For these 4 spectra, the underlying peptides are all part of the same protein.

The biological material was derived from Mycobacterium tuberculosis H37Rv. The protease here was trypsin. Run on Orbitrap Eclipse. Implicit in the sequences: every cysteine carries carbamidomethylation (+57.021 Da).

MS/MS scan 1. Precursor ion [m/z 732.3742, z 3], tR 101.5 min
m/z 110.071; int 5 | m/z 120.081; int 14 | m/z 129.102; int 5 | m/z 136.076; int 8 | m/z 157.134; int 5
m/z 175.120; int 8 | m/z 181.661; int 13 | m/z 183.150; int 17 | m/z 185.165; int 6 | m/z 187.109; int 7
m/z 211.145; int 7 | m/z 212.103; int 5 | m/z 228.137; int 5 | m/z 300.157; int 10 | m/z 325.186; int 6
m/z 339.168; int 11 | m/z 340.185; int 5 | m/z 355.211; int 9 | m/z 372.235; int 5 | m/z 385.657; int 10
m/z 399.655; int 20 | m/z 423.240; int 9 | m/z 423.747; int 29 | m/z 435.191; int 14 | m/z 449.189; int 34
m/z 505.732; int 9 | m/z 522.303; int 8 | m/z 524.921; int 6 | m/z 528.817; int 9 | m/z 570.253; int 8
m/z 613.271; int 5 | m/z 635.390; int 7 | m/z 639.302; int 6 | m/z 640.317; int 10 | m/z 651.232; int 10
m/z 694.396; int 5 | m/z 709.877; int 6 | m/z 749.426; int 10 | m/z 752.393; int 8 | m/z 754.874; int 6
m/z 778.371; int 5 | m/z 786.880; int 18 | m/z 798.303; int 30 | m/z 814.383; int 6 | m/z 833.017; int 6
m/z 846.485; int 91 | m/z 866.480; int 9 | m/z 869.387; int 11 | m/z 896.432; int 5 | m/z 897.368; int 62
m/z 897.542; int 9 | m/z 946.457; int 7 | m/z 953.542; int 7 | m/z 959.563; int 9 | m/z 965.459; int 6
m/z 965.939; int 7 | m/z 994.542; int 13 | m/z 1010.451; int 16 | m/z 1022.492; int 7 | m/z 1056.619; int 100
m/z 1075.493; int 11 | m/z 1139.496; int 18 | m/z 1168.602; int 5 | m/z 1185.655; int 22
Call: M(ox)HHGGDFVIEPLPNLVFTR (confidence 99%)
Ion assignments: {"y1": 175.120, "y3": 423.240, "y4": 522.303, "y5": 635.390, "y6": 749.426, "y7": 846.485, "y7^2+": 423.747, "y8": 959.563, "y9": 1056.619, "y9^2+": 528.817, "y10": 1185.655, "b6": 651.232, "b7": 798.303, "b7^2+": 399.655, "b8": 897.368, "b8^2+": 449.189, "b9": 1010.451, "b9^2+": 505.732, "b10": 1139.496, "b10^2+": 570.253, "b9-64": 946.457, "b10-64": 1075.493, "internal PL-28": 183.150, "internal PL": 211.145, "internal PN": 212.103, "internal NL": 228.137, "internal LPN": 325.186, "internal IEP": 340.185, "imm H": 110.071, "imm F": 120.081}

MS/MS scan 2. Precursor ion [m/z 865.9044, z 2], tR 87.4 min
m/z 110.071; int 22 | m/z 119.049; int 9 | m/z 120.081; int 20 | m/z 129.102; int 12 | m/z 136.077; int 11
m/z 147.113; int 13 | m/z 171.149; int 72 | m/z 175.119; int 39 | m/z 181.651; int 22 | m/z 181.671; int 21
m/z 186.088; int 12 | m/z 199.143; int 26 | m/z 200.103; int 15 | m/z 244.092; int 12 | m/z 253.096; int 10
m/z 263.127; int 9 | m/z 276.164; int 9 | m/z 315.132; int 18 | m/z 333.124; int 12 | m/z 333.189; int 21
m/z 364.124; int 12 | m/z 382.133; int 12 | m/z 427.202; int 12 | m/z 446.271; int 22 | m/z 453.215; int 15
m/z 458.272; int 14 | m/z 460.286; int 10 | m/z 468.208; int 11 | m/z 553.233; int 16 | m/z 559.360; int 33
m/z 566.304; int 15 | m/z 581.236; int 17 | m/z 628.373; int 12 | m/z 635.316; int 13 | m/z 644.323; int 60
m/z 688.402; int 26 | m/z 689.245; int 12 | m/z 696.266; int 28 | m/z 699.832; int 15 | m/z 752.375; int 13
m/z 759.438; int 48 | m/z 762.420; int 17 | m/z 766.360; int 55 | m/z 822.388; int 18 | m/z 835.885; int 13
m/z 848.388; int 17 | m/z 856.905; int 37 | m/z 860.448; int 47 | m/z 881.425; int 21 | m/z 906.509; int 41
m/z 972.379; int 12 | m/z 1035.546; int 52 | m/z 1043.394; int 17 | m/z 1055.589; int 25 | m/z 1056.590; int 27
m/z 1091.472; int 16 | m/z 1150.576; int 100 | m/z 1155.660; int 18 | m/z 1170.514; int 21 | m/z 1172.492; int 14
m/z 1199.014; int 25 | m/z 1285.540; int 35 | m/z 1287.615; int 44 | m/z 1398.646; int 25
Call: AQDEHDEFAELLASR (confidence 99%)
Ion assignments: {"y1": 175.119, "y3": 333.189, "y4": 446.271, "y5": 559.360, "y6": 688.402, "y7": 759.438, "y8": 906.509, "y9": 1035.546, "y10": 1150.576, "y11": 1287.615, "y11^2+": 644.323, "y13^2+": 766.360, "b2": 200.103, "b3": 315.132, "b5": 581.236, "b6": 696.266, "b8": 972.379, "b9": 1043.394, "b11": 1285.540, "y11-18^2+": 635.316, "y12-18": 1398.646, "y12-18^2+": 699.832, "precursor-18^2+": 856.905, "internal QD": 244.092, "internal HD": 253.096, "imm H": 110.071, "imm F": 120.081}

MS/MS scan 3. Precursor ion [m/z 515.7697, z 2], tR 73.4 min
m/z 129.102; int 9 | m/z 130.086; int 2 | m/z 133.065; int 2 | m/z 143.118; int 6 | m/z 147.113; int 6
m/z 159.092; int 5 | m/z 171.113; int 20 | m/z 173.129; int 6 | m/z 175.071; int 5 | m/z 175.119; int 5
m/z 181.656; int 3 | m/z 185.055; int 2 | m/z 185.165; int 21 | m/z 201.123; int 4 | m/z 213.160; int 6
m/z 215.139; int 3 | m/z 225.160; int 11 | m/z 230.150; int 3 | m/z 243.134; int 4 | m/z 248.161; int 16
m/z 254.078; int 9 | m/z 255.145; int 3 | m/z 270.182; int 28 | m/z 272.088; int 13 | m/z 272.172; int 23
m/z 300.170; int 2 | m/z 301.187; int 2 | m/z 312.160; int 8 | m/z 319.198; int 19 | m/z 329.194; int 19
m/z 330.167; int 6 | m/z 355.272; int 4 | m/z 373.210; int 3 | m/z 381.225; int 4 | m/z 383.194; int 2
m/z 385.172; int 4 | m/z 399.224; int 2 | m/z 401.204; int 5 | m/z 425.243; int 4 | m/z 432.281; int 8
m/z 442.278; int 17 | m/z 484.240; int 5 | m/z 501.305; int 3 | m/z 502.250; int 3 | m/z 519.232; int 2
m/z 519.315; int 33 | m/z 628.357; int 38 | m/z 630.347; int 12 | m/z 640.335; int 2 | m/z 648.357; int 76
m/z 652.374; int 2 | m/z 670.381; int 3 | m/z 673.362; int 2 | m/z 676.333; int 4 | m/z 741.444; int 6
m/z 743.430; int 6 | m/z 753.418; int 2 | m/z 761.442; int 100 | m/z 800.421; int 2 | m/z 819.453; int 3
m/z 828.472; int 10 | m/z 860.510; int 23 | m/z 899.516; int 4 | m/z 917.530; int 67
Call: DSSIWIGPR (confidence 99%)
Ion assignments: {"y1": 175.119, "y2": 272.172, "y3": 329.194, "y4": 442.278, "y5": 628.357, "y6": 741.444, "y7": 828.472, "y2-17": 255.145, "b2-18": 185.055, "b3-18": 272.088, "b4-18": 385.172, "a2": 175.071, "imm W": 159.092}
Probable co-eluting peptide: LGVIESLATK [z=2] - y1 147.113, b2 171.113, y2 248.161, b3 270.182, y3 319.198, y4 432.281, y5 519.315, y6 648.357, y7 761.442, y8 860.510, y9 917.530

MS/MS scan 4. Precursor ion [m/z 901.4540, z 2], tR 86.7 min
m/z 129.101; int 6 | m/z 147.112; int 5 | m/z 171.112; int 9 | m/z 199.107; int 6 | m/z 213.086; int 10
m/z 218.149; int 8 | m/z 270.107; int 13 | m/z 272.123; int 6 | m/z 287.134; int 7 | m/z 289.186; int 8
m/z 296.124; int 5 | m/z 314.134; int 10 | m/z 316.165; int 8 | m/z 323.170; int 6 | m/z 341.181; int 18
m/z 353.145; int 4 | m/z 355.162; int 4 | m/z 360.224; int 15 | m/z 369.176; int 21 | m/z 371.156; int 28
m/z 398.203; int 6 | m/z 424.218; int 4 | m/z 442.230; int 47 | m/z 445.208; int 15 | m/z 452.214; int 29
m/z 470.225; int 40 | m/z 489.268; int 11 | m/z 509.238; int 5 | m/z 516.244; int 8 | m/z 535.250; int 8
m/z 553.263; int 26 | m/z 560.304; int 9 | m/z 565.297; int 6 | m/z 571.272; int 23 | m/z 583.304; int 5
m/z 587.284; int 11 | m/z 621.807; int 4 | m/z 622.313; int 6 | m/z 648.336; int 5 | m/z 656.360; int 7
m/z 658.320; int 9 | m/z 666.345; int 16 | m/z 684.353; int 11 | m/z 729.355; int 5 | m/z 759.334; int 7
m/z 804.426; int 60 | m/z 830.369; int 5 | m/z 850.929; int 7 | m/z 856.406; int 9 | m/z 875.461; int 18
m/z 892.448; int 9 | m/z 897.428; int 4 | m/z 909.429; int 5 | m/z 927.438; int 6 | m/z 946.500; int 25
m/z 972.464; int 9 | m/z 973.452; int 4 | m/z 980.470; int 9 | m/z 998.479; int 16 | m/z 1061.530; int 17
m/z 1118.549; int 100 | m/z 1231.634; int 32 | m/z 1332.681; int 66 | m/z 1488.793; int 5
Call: TPDGVTIGDAAPFAEAAAK (confidence 99%)
Ion assignments: {"y1": 147.112, "y2": 218.149, "y3": 289.186, "y4": 360.224, "y5": 489.268, "y6": 560.304, "y8": 804.426, "y9": 875.461, "y10": 946.500, "y11": 1061.530, "y12": 1118.549, "y13": 1231.634, "y14": 1332.681, "y18^2+": 850.929, "b2": 199.107, "b3": 314.134, "b4": 371.156, "b5": 470.225, "b6": 571.272, "b7": 684.353, "b9": 856.406, "b10": 927.438, "b11": 998.479, "y1-18": 129.101, "b3-18": 296.124, "b4-18": 353.145, "b5-18": 452.214, "b6-18": 553.263, "b7-18": 666.345, "b10-18": 909.429, "b11-18": 980.470, "a2": 171.112, "a5": 442.230, "a7": 656.360, "precursor-18^2+": 892.448, "internal PD": 213.086, "internal PDG": 270.107, "internal DGV": 272.123, "internal APF": 316.165, "internal DAAP": 355.162, "internal PDGV": 369.176, "internal PFAE": 445.208, "internal PFAEA": 516.244, "internal PFAEAA": 587.284}

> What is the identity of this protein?
Arginine deiminase (arcA, P9WQ05).

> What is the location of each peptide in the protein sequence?
AQDEHDEFAELLASR (48-62), MHHGGDFVIEPLPNLVFTR (144-162), DSSIWIGPR (163-171), TPDGVTIGDAAPFAEAAAK (299-317).

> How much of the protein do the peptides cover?
Residue count: 62 covered of 402 total (15%).